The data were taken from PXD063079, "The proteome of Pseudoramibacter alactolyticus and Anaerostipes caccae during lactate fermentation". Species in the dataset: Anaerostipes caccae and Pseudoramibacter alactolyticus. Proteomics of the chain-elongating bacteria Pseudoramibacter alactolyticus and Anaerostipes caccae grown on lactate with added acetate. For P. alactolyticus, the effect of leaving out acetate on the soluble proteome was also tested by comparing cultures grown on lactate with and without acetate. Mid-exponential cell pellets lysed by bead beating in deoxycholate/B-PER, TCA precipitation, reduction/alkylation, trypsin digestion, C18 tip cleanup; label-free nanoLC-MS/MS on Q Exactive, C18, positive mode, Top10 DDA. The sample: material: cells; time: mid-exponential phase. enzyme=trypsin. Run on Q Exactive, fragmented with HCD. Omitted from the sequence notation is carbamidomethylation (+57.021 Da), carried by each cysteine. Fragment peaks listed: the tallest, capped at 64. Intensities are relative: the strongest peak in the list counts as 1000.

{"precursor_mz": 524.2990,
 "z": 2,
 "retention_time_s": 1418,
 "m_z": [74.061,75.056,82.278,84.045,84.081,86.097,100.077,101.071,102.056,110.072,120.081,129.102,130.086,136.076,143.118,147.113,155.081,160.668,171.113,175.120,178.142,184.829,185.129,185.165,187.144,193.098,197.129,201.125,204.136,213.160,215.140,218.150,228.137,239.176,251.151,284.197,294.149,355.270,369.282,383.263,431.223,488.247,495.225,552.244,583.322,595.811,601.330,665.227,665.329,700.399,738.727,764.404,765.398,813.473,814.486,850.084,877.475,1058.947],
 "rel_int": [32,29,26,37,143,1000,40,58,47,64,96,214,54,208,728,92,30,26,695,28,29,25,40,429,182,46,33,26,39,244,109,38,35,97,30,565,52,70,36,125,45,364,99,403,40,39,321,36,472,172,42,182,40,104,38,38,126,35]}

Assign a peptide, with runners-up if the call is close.
AVLVLGGGSM(ox)K
Probability correct: 99%
Close rivals: none found

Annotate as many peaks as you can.
147.113,y1
294.149,y2
495.225,y5
552.244,y6
665.329,y7
764.404,y8
877.475,y9
171.113,b2
284.197,b3
383.263,b4
129.102,y1-H2O
130.086,y1-NH3
431.223,y5-CH4SO
488.247,y6-CH4SO
601.330,y7-CH4SO
700.399,y8-CH4SO
143.118,a2
355.270,a4
185.165,internal VL-CO
213.160,internal VL
84.081,imm(K-NH3)
86.097,imm(L/I)

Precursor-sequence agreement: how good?
Compared with the calculated m/z (524.2970), the error amounts to +3.8 ppm.

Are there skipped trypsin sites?
None were missed.

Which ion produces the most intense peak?
The m/z 86.097 peak is imm(L/I), meaning the immonium ion of leucine or isoleucine.

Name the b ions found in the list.
b2, b3 and b4.